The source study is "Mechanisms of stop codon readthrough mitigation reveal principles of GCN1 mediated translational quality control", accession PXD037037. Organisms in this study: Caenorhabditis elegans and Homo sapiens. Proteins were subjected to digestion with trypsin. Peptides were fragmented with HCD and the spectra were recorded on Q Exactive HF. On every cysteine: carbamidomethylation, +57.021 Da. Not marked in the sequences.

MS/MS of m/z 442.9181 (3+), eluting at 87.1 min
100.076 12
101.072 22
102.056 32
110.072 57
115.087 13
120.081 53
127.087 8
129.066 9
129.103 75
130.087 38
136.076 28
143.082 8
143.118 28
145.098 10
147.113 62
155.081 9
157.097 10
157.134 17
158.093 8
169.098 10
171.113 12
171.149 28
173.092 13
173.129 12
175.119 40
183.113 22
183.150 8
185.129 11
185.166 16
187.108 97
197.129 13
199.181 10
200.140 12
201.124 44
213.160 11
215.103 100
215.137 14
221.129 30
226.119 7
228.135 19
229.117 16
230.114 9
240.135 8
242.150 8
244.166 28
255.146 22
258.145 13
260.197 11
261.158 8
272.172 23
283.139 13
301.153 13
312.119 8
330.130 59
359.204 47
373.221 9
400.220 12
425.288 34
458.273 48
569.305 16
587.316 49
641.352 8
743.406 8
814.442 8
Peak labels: 175.119 (y1) | 272.172 (y2) | 359.204 (y3) | 458.273 (y4) | 587.316 (y5) | 743.406 (y7) | 814.442 (y8) | 173.092 (b2) | 301.153 (b3) | 400.220 (b4) | 158.093 (y1-NH3) | 255.146 (y2-NH3) | 221.129 (y4-NH3 2+) | 569.305 (y5-H2O) | 155.081 (b2-H2O) | 283.139 (b3-H2O) | 145.098 (a2) | 228.135 (int. AGV) | 242.150 (int. LAG) | 101.072 (Imm-Q) | 102.056 (Imm-E)
Likeliest peptide: ATQVLAGVEVSPR
Estimated confidence: 0.99
Chemical formula: C57H99N17O19
Matched intensity: 30%
Bond coverage: 10 of 12
Protein's organism: Caenorhabditis elegans
Precursor neutral mass: 1325.732 Da